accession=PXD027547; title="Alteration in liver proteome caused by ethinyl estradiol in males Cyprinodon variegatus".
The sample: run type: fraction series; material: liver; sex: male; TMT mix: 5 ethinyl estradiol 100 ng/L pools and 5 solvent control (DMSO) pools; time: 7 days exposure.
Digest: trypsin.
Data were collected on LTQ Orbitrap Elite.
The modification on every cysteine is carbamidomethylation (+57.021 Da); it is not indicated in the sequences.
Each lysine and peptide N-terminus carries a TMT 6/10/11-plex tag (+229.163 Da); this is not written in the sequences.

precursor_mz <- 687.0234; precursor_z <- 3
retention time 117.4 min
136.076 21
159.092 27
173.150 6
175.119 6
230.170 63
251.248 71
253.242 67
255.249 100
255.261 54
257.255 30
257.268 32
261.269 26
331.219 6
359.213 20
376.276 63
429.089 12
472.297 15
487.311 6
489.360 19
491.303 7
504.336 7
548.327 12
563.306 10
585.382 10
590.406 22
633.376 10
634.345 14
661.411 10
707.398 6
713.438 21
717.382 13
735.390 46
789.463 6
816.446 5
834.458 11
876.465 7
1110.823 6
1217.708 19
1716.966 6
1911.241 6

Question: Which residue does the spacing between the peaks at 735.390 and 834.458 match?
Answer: Between the peaks lies a gap of 99.068, matching valine (V), for which the residue mass is 99.068.

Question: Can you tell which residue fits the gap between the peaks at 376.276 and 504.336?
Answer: Delta = 128.060; match: glutamine (Q) (residue mass 128.059).

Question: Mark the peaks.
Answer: 136.076 = imm Y | 159.092 = imm W | 230.170 = intact tag | 376.276 = y1+ | 487.311 = y2-NH3+ | 504.336 = y2+ | 563.306 = b3+ | 633.376 = y3+ | 634.345 = b4+ | 707.398 = a5+ | 717.382 = b5-H2O+ | 735.390 = b5+ | 816.446 = b6-H2O+ | 834.458 = b6+ | 876.465 = y5+

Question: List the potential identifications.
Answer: MTTATVYWDQEQK 98%
Probably mixed in: ELLQLGDK, charge 2, m/z 687.42; its peaks: 472.297 = b2+ | 491.303 = y2+ | 548.327 = y3+ | 585.382 = b3+ | 661.411 = y4+ | 713.438 = b4+ | 789.463 = y5+